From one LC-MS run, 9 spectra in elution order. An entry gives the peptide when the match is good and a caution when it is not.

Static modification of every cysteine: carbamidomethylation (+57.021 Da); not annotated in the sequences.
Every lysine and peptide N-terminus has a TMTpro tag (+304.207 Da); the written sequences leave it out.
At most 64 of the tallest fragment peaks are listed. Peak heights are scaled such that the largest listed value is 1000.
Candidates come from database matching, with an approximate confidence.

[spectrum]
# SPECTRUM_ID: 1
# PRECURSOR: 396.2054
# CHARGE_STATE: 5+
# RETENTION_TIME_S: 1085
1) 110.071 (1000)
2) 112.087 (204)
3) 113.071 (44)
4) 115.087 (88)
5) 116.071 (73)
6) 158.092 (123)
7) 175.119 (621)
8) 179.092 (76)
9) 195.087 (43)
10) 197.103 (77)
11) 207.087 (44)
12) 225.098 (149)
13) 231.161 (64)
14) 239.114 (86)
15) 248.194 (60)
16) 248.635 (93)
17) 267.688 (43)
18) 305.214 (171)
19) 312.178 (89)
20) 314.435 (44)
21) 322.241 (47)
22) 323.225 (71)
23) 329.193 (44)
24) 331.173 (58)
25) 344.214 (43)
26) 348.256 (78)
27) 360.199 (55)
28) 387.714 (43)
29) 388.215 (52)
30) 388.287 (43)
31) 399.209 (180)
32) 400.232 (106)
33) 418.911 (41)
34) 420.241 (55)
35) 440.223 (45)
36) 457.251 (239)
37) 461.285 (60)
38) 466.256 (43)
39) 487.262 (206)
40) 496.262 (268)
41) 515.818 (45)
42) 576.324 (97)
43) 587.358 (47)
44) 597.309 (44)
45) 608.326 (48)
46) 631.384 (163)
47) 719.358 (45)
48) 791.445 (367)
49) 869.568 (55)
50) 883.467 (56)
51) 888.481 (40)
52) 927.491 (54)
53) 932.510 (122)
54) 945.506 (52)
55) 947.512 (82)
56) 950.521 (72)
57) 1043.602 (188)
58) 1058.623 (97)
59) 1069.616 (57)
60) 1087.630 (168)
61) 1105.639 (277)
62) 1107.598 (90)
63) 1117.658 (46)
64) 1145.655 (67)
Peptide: DKS(ph)HSHTPSHR
Confidence: 80%
Alternative assignments: DKSHS(ph)HTPSHR (confidence 15%)
Species: Rattus norvegicus
Assigned peaks for the first candidate:
- immonium H, 110.071
- immonium R-NH3, 112.087
- y1-NH3, 158.092
- y1, 175.119
- y4^2, 248.635
- tag ion, 305.214
- y2, 312.178
- y3, 399.209
- b1, 420.241
- b3-H3PO4^2, 461.285
- y4, 496.262
- y5, 597.309
- b4-H3PO4, 1058.623
- b5-H3PO4, 1145.655

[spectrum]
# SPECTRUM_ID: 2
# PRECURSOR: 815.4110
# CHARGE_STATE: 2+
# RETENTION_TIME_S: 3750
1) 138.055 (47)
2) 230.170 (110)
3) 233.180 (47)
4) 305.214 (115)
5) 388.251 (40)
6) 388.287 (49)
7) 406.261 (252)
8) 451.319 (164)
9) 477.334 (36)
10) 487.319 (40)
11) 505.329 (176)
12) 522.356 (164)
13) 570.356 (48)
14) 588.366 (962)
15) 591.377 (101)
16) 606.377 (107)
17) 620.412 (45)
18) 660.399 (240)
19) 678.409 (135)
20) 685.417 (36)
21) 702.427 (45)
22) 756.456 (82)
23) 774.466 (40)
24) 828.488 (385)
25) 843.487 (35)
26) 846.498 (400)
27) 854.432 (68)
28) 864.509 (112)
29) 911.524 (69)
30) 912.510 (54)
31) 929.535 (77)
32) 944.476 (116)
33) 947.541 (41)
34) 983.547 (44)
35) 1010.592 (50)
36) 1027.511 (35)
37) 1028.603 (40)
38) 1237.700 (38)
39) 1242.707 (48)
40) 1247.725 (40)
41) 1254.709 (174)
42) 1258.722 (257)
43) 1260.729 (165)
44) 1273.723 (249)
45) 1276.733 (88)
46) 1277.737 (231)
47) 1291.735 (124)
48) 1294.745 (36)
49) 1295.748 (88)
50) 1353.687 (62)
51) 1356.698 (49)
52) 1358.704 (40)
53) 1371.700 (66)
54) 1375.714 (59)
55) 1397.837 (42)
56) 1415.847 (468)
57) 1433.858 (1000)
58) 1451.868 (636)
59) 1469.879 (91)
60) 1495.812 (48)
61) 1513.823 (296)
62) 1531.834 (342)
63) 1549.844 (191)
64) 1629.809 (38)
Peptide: TVT(ph)PASS(ph)AK
Confidence: 98%
Alternative assignments: -
Mods: phosphorylation on T3 and phosphorylation on S7; Calculated mass: 1628.8073 Da; Error: +0.1 ppm; Explained intensity: 31%; Species: Rattus norvegicus; Order not fixed by the main ion series: P4-A5, S6-S7
Assigned peaks:
- tag ion, 305.214
- b1, 406.261
- y1, 451.319
- a2, 477.334
- b2-H2O, 487.319
- b2, 505.329
- y2, 522.356
- b3-H3PO4, 588.366
- y3-H3PO4, 591.377
- y4-H3PO4, 678.409
- b4-H3PO4, 685.417
- b5-H3PO4, 756.456
- b6-H3PO4, 843.487
- y6-H3PO4, 846.498
- b5, 854.432
- y6, 944.476
- y7-H3PO4, 1027.511
- precursor, 1629.809

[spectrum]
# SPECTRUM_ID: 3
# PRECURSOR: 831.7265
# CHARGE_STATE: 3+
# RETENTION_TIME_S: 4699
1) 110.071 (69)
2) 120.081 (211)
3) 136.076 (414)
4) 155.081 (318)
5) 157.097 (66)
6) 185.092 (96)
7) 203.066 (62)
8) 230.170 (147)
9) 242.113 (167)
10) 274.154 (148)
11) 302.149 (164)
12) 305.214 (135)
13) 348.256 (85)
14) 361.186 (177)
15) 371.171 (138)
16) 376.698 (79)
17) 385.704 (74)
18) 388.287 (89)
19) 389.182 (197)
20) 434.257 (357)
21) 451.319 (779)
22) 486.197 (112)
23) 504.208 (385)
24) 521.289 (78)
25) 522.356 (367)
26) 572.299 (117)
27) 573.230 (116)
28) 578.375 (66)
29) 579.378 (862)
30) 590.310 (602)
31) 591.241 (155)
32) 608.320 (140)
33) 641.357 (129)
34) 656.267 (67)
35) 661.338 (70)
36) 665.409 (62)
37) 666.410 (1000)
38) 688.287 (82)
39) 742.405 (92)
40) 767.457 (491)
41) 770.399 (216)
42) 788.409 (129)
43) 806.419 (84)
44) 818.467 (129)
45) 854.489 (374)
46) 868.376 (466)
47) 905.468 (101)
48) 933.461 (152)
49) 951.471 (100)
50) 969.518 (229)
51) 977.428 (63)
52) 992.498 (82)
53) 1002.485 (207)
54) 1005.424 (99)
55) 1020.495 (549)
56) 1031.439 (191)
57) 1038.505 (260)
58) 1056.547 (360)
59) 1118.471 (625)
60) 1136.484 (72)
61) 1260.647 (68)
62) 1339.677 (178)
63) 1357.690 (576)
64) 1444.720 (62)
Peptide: ESS(ph)PTYSPGFSDSTSGAK
Confidence: 95%
Alternative assignments: -
Mods: phosphorylation on S3; Calculated mass: 2492.1605 Da; Error: -1.1 ppm; Explained intensity: 74%; Species: Rattus norvegicus; Order not fixed by the main ion series: P4-Y6, G9-F10
Assigned peaks:
- immonium F, 120.081
- immonium Y, 136.076
- internal PG, 155.081
- internal SP-CO, 157.097
- internal SP, 185.092
- internal SD, 203.066
- internal SPG, 242.113
- internal PGF, 302.149
- tag ion, 305.214
- internal SPGF, 389.182
- b1, 434.257
- y1, 451.319
- internal PGFSD, 504.208
- b2, 521.289
- y2, 522.356
- y3, 579.378
- b3-H3PO4, 590.310
- internal PGFSDS, 591.241
- y4, 666.410
- b3, 688.287
- y5, 767.457
- b5-H3PO4, 788.409
- y6, 854.489
- b5-H2O, 868.376
- b6-H3PO4, 951.471
- y7, 969.518
- b6-H2O, 1031.439
- b7-H3PO4, 1038.505
- y8, 1056.547
- b7-H2O, 1118.471
- b7, 1136.484
- y10, 1260.647
- y11-H2O, 1339.677
- y11, 1357.690
- y12, 1444.720

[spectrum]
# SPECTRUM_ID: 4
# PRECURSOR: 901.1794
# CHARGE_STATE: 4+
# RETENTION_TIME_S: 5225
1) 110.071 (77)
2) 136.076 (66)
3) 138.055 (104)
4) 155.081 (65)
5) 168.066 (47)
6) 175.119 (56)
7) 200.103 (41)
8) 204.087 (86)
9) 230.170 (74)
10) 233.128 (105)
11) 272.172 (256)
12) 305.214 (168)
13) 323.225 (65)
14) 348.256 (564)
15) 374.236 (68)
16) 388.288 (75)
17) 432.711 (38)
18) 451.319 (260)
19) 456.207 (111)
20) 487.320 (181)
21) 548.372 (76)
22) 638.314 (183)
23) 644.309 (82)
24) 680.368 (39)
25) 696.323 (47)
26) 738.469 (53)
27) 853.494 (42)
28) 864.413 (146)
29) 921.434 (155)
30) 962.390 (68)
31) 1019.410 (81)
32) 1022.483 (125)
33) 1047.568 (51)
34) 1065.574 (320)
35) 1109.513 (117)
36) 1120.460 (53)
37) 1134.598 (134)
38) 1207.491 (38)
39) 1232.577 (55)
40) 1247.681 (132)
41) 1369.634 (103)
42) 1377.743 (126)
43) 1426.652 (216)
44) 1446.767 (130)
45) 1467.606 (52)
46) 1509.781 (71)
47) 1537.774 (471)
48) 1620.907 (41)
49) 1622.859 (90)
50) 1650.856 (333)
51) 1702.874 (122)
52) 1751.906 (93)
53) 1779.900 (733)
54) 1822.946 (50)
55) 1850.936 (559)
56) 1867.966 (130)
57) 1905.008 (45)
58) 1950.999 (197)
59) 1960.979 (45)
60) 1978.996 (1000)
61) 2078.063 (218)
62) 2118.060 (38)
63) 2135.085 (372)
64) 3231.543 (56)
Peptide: FSLQERPAGSCLEAQVGPYSTGPASHMS(ph)PR
Confidence: 80%
Alternative assignments: FSLQERPAGSCLEAQVGPYSTGPAS(ph)HMSPR (confidence 15%)
Species: Rattus norvegicus
Assigned peaks for the first candidate:
- immonium H, 110.071
- immonium Y, 136.076
- internal GP, 155.081
- y1, 175.119
- internal AQ, 200.103
- y2, 272.172
- tag ion, 305.214
- y8-H3PO4^2, 432.711
- b10-H2O^2, 680.368
- y6-H3PO4, 696.323
- y8-H3PO4, 864.413
- y9-H3PO4, 921.434
- y8, 962.390
- y9, 1019.410
- y10-H3PO4, 1022.483
- y11-H3PO4, 1109.513
- y10, 1120.460
- y11, 1207.491
- y13-H3PO4, 1369.634
- b10, 1377.743
- y14-H3PO4, 1426.652
- y13, 1467.606
- a11, 1509.781
- b11, 1537.774
- a12, 1622.859
- b12, 1650.856
- a13, 1751.906
- b13, 1779.900
- a14, 1822.946
- b14, 1850.936
- a15, 1950.999
- b15-H2O, 1960.979
- b15, 1978.996
- b16, 2078.063
- b17-NH3, 2118.060
- b17, 2135.085

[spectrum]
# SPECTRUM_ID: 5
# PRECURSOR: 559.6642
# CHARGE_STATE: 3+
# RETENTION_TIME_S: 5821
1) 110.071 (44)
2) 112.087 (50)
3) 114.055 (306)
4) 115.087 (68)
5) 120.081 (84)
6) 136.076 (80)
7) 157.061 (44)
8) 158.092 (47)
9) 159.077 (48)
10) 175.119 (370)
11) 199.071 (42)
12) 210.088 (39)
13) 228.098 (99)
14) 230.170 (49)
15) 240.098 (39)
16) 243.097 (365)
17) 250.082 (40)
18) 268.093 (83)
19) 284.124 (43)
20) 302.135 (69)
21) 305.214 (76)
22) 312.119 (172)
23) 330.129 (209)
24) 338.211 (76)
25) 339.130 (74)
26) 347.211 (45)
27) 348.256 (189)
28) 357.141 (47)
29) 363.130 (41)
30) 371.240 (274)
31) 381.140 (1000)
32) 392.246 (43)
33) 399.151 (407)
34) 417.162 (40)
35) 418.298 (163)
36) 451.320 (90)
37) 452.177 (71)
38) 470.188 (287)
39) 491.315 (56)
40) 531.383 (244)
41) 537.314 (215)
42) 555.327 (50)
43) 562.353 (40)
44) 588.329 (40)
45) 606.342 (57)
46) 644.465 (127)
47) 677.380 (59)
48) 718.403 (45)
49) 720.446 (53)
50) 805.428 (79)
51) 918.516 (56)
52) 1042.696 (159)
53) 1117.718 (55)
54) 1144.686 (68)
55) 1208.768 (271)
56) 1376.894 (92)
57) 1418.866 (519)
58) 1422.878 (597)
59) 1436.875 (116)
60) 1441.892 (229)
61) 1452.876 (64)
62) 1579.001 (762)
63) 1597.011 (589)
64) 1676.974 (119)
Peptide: LLLLERPS(ph)PVR
Confidence: 99%
Alternative assignments: -
Mods: phosphorylation on S8; Calculated mass: 1675.9711 Da; Error: -0.2 ppm; Explained intensity: 21%; Species: Rattus norvegicus; Order not fixed by the main ion series: L4-R6, P7-S8, P9-V10
Assigned peaks:
- immonium R-NH3, 112.087
- y1-NH3, 158.092
- y1, 175.119
- tag ion, 305.214
- y6-H3PO4^2, 347.211
- y3, 371.240
- b1, 418.298
- b2, 531.383
- y5-H3PO4, 537.314
- b3, 644.465
- b6, 1042.696
- b8-H3PO4, 1208.768
- precursor, 1676.974

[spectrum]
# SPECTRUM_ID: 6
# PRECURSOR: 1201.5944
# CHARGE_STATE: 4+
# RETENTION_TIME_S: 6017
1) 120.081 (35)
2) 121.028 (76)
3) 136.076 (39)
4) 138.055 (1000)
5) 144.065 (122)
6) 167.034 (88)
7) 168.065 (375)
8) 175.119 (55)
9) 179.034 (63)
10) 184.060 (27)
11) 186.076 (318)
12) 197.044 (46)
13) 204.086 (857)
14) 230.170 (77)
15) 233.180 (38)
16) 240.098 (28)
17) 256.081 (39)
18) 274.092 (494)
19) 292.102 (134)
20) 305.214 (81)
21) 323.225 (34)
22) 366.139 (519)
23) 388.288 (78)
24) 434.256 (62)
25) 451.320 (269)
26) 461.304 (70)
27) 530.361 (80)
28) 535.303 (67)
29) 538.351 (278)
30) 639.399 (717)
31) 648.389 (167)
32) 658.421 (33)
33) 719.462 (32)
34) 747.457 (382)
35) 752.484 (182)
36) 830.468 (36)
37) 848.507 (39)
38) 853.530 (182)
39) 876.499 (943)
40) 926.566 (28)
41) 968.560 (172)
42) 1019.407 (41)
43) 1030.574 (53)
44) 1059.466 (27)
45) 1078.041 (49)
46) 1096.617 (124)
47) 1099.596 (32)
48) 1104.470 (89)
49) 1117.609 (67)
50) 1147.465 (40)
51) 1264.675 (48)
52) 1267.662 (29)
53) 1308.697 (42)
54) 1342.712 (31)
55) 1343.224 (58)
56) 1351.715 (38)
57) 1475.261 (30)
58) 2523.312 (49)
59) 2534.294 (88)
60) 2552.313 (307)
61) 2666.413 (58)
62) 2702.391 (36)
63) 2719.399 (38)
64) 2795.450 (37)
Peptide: ETLVEPGSFSQQNGDQPKPALDTGYET(ph)EQDTITSK
Confidence: 80%
Alternative assignments: ETLVEPGSFSQQNGDQPKPALDT(ph)GYETEQDTITSK (confidence 15%)
Assigned peaks for the first candidate:
- immonium F, 120.081
- immonium Y, 136.076
- tag ion, 305.214
- b1, 434.256
- y1, 451.320
- internal PK, 530.361
- b2, 535.303
- y2, 538.351
- y3, 639.399
- b3, 648.389
- internal QPK, 658.421
- a4, 719.462
- b4, 747.457
- y4, 752.484
- a5, 848.507
- y5, 853.530
- b5, 876.499
- internal PKPALD, 926.566
- y6, 968.560
- b7, 1030.574
- y17-H3PO4^2, 1078.041
- y7, 1096.617
- b8-H2O, 1099.596
- b8, 1117.609
- b9, 1264.675
- b18-NH3^2, 1267.662
- y9-H3PO4, 1308.697
- y19-H3PO4^2, 1342.712
- y19-H3PO4^2 isotope, 1343.224
- b10, 1351.715
- b18-NH3, 2534.294
- b20-NH3, 2702.391
- b20, 2719.399

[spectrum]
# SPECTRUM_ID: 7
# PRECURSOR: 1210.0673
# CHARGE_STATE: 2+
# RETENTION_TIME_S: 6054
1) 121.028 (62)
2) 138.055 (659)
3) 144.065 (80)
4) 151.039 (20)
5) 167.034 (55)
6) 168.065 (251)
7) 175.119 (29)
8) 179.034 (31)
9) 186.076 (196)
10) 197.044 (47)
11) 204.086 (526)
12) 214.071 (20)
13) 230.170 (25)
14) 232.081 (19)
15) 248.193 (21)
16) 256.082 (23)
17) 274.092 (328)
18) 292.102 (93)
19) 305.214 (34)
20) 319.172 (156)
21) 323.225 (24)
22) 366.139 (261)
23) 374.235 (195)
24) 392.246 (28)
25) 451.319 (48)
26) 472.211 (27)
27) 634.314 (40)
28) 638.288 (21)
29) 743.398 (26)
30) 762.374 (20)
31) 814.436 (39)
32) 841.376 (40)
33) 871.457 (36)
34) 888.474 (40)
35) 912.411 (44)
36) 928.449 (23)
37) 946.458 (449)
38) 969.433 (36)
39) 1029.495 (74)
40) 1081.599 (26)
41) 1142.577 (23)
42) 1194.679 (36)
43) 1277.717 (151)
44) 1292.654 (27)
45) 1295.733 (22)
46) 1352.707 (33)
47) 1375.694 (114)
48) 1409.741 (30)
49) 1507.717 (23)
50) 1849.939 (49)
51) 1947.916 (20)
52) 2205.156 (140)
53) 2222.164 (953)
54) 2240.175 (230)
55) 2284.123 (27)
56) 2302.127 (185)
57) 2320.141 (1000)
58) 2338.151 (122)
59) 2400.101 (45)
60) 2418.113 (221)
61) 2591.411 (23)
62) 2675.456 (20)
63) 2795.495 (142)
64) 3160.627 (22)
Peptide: S(ph)PSGGAAGPLLT(ph)PSQSLDGSR
Confidence: 98%
Alternative assignments: -
Mods: phosphorylation on S1 and phosphorylation on T12; Calculated mass: 2418.1154 Da; Error: +1.9 ppm; Explained intensity: 19%; Species: Rattus norvegicus; Order not fixed by the main ion series: P2-A6, P9-L11, P13-S14, S16-D18, G19-S20
Assigned peaks:
- y1, 175.119
- tag ion, 305.214
- y3, 319.172
- b1, 472.211
- y6, 634.314
- b3-H2O, 638.288
- b6-H3PO4, 743.398
- y7, 762.374
- b7-H3PO4, 814.436
- b6, 841.376
- b8-H3PO4, 871.457
- b7, 912.411
- y9-H2O, 928.449
- y9, 946.458
- b8, 969.433
- y10-H3PO4, 1029.495
- b10-H3PO4, 1081.599
- y11-H3PO4, 1142.577
- b11-H3PO4, 1194.679
- b11, 1292.654
- y13-H3PO4, 1352.707
- b12-H3PO4, 1375.694
- y14-H3PO4, 1409.741
- y14, 1507.717
- y20-H3PO4, 1849.939
- y20, 1947.916

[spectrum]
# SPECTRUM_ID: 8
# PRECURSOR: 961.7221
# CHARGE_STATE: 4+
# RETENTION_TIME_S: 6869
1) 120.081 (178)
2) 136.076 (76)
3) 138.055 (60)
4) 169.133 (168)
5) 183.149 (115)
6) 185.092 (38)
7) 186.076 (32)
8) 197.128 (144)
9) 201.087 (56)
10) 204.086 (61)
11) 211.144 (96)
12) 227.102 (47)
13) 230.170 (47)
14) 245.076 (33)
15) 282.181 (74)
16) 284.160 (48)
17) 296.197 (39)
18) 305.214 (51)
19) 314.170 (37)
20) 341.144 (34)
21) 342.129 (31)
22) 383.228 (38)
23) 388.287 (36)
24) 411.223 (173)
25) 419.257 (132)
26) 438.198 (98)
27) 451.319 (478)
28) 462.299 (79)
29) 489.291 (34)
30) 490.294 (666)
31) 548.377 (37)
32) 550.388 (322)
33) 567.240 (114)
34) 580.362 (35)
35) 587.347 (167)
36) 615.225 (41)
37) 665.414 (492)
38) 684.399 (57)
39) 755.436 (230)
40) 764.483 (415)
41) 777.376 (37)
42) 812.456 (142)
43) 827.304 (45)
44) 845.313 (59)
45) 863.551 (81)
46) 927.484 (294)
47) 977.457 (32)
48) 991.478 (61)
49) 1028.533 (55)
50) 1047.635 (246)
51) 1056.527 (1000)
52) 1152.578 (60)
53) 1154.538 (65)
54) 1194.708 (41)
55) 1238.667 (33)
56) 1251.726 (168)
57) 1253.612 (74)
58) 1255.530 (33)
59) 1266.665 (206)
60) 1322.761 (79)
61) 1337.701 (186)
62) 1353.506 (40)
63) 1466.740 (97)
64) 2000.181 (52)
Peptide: NAPPAGDEPLAETES(ph)ESEAELAGFSPVVDVK
Confidence: 45%
Alternative assignments: NAPPAGDEPLAETESES(ph)EAELAGFSPVVDVK (confidence 35%); NAPPAGDEPLAET(ph)ESESEAELAGFSPVVDVK (confidence 15%)
Species: Rattus norvegicus
Assigned peaks for the first candidate:
- immonium F, 120.081
- internal PV-CO, 169.133
- internal PL-CO, 183.149
- internal SP, 185.092
- internal PV, 197.128
- internal AE, 201.087
- internal PL, 211.144
- internal EP, 227.102
- internal DE, 245.076
- internal PLA, 282.181
- internal SPV, 284.160
- internal PVV, 296.197
- tag ion, 305.214
- internal LAE, 314.170
- internal PAGD, 341.144
- internal DEP, 342.129
- internal SPVV, 383.228
- internal EPLA, 411.223
- b1, 419.257
- internal PPAGD, 438.198
- y1, 451.319
- a2, 462.299
- b2, 490.294
- y2, 550.388
- internal PPAGDE, 567.240
- b3, 587.347
- y3, 665.414
- b4, 684.399
- b5, 755.436
- y4, 764.483
- b6, 812.456
- y5, 863.551
- b7, 927.484
- a8, 1028.533
- y7, 1047.635
- b8, 1056.527
- y8, 1194.708
- a10, 1238.667
- y9, 1251.726
- b10, 1266.665
- y10, 1322.761
- b11, 1337.701
- b12, 1466.740

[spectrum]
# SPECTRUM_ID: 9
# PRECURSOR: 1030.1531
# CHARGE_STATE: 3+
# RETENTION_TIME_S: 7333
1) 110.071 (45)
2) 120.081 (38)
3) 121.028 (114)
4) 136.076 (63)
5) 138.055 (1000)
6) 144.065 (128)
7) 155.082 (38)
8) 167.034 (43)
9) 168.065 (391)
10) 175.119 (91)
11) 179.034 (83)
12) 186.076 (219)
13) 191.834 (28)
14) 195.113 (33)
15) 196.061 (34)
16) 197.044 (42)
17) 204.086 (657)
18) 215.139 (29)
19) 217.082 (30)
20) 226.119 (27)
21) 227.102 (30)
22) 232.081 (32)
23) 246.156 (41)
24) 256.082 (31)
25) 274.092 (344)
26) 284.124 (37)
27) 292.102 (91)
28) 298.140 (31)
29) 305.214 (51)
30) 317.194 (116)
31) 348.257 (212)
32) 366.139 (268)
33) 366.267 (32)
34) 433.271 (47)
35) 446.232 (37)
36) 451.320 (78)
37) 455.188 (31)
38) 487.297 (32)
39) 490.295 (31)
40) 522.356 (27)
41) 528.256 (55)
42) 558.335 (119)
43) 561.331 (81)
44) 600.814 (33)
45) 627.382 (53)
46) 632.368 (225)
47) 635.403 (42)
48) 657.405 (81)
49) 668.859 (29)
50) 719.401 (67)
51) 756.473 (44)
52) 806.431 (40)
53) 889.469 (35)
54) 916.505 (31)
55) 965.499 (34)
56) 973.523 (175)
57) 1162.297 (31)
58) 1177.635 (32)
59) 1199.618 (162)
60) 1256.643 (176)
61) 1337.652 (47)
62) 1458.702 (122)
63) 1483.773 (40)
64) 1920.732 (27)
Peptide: GAGAASSTDSLDTLS(ph)NGPEGCVVAAVAAR
Confidence: 60%
Alternative assignments: GAGAASSTDSLDT(ph)LSNGPEGCVVAAVAAR (confidence 35%)
Species: Rattus norvegicus
Assigned peaks for the first candidate:
- y1, 175.119
- y2, 246.156
- internal GPE, 284.124
- tag ion, 305.214
- y3, 317.194
- b2, 433.271
- y5, 487.297
- b3, 490.295
- y6, 558.335
- b4, 561.331
- b5, 632.368
- y7, 657.405
- b6, 719.401
- y8, 756.473
- b7, 806.431
- b8-H2O, 889.469
- y9, 916.505
- y10, 973.523
- y12, 1199.618
- y13, 1256.643
- b12, 1337.652

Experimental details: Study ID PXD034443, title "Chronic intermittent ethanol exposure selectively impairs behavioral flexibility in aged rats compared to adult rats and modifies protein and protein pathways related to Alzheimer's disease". Sample organism: Rattus norvegicus. Recorded for this sample: material: hippocampus; time: aged (70 weeks old at start); extract: phosphopeptide enrichment; tmt mix: ethanol gavage and water gavage rats; fraction: 5. Protease: trypsin. Spectra were acquired on Q Exactive HF.